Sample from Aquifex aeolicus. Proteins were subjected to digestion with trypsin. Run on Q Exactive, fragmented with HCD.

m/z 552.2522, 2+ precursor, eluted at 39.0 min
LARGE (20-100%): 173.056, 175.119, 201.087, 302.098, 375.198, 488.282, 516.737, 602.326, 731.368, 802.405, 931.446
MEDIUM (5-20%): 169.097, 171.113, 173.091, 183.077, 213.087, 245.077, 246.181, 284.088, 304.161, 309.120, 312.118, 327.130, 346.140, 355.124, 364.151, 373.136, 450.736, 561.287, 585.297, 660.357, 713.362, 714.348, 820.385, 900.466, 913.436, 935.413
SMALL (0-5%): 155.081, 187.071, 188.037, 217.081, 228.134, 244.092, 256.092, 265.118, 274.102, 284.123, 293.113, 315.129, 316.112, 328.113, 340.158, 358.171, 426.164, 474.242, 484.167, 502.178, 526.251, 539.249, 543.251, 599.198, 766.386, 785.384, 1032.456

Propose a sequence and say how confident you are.
GDEAENIAER [99%]

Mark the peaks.
175.12 -> y1, 304.16 -> y2, 375.20 -> y3, 488.28 -> y4, 602.33 -> y5, 731.37 -> y6, 802.41 -> y7, 931.45 -> y8, 173.06 -> b2, 302.10 -> b3, 373.14 -> b4, 502.18 -> b5, 358.17 -> y3-NH3, 585.30 -> y5-NH3, 713.36 -> y6-H2O, 714.35 -> y6-NH3, 785.38 -> y7-NH3, 913.44 -> y8-H2O, 284.09 -> b3-H2O, 355.12 -> b4-H2O, 484.17 -> b5-H2O, 599.20 -> b6-NH3, 274.10 -> a3, 543.25 -> precursor-H2O^2+, 173.09 -> int(EA-CO), 183.08 -> int(EA-H2O), 201.09 -> int(EA), 217.08 -> int(DE-CO), 228.13 -> int(NI), 244.09 -> int(EN), 245.08 -> int(DE), 315.13 -> int(AEN), 316.11 -> int(DEA)